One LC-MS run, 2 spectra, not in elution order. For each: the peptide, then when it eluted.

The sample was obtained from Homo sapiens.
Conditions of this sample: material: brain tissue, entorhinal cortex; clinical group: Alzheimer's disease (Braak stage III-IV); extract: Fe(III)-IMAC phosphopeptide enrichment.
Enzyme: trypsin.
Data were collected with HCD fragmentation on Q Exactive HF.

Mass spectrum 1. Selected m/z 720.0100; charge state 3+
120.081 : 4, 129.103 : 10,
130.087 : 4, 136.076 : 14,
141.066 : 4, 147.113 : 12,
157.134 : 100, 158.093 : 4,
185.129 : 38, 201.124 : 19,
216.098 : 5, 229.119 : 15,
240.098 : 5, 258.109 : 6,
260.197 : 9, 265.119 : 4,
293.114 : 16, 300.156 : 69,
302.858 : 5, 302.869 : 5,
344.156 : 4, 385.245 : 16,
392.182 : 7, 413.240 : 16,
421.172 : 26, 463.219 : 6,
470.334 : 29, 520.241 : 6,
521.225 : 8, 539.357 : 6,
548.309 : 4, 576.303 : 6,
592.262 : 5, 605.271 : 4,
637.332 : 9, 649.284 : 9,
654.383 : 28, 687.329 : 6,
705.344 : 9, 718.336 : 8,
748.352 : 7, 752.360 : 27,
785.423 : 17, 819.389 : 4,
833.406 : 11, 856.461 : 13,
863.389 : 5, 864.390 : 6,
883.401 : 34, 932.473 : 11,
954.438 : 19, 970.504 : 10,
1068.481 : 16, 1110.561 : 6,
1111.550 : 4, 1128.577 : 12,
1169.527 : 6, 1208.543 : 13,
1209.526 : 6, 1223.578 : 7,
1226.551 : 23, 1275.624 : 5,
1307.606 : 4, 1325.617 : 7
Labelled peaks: 147.113 [y1+ +K], 260.197 [y2+ +L], 470.334 [y4+ +PL], 637.332 [y5+ +S(ph)], 752.360 [y6+ +D], 883.401 [y7+ +M], 954.438 [y8+ +A], 1068.481 [y9+ +N], 1169.527 [y10+ +T], 1226.551 [y11+ +G], 1325.617 [y12+ +V], 185.129 [b2+ +AI], 300.156 [b3+ +D], 413.240 [b4+ +I], 576.303 [b5+ +Y], 705.344 [b6+ +E], 833.406 [b7+ +Q], 932.473 [b8+ +V], 1275.624 [b12+], 129.103 [y1-H2O+], 130.087 [y1-NH3+], 539.357 [y5-H3PO4+], 654.383 [y6-H3PO4+], 785.423 [y7-H3PO4+], 856.461 [y8-H3PO4+], 970.504 [y9-H3PO4+], 1128.577 [y11-H3PO4+], 1208.543 [y11-H2O+], 1209.526 [y11-NH3+], 605.271 [y11-NH3++], 1307.606 [y12-H2O+], 718.336 [y13-H2O++], 864.390 [y15-H2O++], 687.329 [b6-H2O+], 157.134 [a2+], 385.245 [a4+], 548.309 [a5+], 201.124 [internal ID-CO], 216.098 [internal TN], 229.119 [internal ID], 240.098 [internal EQ-H2O], 258.109 [internal EQ], 265.119 [internal YE-CO], 293.114 [internal YE], 344.156 [internal GTNA], 392.182 [internal DIY], 421.172 [internal YEQ], 520.241 [internal YEQV], 521.225 [internal DIYE], 136.076 [immonium Y]
Candidates:
1) AIDIYEQVGTNAMDS(ph)PLLK (confidence 0.99)
RT: 132.4 min

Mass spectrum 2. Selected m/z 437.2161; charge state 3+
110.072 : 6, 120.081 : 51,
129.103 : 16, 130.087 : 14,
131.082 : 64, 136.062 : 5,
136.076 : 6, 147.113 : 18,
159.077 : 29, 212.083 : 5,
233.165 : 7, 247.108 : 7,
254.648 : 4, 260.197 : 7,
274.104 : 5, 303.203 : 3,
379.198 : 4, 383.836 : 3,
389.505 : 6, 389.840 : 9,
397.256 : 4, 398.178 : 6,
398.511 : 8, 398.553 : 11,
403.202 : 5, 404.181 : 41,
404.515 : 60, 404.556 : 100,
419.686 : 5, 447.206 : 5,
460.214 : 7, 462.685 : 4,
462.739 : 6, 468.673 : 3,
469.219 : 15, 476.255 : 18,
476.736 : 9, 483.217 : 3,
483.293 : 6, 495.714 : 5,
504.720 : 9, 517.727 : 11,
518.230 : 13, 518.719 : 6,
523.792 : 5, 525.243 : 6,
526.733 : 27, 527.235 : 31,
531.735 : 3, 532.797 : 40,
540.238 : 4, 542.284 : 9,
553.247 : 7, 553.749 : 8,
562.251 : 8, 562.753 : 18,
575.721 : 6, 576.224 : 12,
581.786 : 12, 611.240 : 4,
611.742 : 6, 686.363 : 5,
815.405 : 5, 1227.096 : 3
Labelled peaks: 147.113 [y1+ +K], 260.197 [y2+ +L], 397.256 [y3+ +H], 525.243 [y8++], 581.786 [y9++ +L], 129.103 [y1-H2O+], 130.087 [y1-NH3+], 254.648 [y4-H2O++], 476.255 [y8-H3PO4++], 532.797 [y9-H3PO4++], 686.363 [b6-H3PO4+], 815.405 [b7-H3PO4+], 476.736 [b8-H3PO4++], 233.165 [a2+], 404.556 [parent-H3PO4+++], 110.072 [immonium H], 120.081 [immonium F]
Candidates:
1) FLRAS(ph)EEHLK (confidence 0.99)
RT: 36.4 min